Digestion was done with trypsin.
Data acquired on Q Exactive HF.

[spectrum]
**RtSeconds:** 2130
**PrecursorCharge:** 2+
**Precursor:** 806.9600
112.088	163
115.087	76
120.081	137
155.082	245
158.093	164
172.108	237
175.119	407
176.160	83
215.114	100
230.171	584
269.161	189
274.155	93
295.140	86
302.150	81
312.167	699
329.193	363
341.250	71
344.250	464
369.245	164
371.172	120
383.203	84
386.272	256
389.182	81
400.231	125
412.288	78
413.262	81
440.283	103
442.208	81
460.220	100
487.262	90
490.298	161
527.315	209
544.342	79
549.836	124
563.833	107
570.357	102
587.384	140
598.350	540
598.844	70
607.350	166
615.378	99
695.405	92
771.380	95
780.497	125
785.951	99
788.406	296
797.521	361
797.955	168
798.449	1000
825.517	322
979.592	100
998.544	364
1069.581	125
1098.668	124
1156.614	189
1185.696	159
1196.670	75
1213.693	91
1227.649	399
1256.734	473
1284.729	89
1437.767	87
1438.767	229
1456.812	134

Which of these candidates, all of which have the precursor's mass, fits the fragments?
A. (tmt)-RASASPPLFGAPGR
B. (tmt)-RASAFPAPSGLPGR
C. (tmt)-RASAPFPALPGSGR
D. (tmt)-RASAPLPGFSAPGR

D
Matched b and y ions: 13 for A, 10 for B, 9 for C and 19 for D.

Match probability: 99%
Identified fragments: 175.119 is y1; 329.193 is y3; 400.231 is y4; 487.262 is y5; 788.406 is y8; 998.544 is y10; 1069.581 is y11; 1156.614 is y12; 1227.649 is y13; 386.272 is b1; 544.342 is b3; 615.378 is b4; 825.517 is b6; 979.592 is b8; 490.298 is b8 2+; 563.833 is b9 2+; 1213.693 is b10; 607.350 is b10 2+; 1284.729 is b11; 158.093 is y1-NH3; 215.114 is y2-NH3; 312.167 is y3-NH3; 383.203 is y4-NH3; 771.380 is y8-NH3; 440.283 is b2-NH3; 527.315 is b3-NH3; 598.350 is b4-NH3; 695.405 is b5-NH3; 1196.670 is b10-NH3; 587.384 is a4; 797.521 is a6; 1185.696 is a10; 1256.734 is a11; 797.955 is precursor-H2O 2+; 798.449 is precursor-NH3 2+; 155.082 is int. PG; 302.150 is int. PGF; 389.182 is int. PGFS; 460.220 is int. PGFSA; 112.088 is immonium R-NH3; 120.081 is immonium F; 230.171 is whole tag